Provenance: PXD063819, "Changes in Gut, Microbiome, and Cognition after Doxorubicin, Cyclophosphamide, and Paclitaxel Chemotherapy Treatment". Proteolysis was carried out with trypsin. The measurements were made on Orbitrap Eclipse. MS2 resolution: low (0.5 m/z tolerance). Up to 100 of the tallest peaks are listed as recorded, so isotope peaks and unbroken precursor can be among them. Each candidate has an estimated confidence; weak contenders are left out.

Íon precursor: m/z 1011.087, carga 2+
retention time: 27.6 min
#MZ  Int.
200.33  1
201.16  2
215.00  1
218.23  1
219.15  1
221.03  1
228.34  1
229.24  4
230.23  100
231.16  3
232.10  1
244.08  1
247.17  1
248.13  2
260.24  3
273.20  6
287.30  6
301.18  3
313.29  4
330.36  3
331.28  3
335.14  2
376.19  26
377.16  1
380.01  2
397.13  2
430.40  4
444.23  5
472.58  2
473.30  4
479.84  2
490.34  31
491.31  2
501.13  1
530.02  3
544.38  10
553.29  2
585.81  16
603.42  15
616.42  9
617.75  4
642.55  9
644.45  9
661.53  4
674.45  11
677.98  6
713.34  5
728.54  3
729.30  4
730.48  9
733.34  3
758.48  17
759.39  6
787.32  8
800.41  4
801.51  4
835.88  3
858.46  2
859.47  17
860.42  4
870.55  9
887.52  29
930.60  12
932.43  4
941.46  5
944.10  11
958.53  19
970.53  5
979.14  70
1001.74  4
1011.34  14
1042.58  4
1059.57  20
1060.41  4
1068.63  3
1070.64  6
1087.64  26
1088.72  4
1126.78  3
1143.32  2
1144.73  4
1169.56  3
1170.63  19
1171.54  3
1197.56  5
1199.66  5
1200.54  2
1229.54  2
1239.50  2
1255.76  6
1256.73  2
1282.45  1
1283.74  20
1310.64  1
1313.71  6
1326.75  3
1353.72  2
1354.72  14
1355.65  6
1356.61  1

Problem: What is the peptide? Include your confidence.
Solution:
#1 [+229.1629]-GK[+229.1629]NEAEM[+15.9949]LAINK[+229.1629]: secure, 99%

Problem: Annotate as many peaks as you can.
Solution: [(287.30, "b1"), (376.19, "y1"), (377.16, "y1 isotope"), (473.30, "y2-NH3"), (490.34, "y2"), (491.31, "y2 isotope"), (544.38, "b6 2+"), (603.42, "y3"), (616.42, "a2"), (644.45, "b2"), (674.45, "y4"), (730.48, "a3"), (758.48, "b3"), (759.39, "b3 isotope"), (870.55, "b4-NH3"), (887.52, "b4"), (930.60, "a5"), (941.46, "b5-NH3"), (958.53, "b5"), (1070.64, "b6-NH3"), (1087.64, "b6"), (1088.72, "b6 isotope")]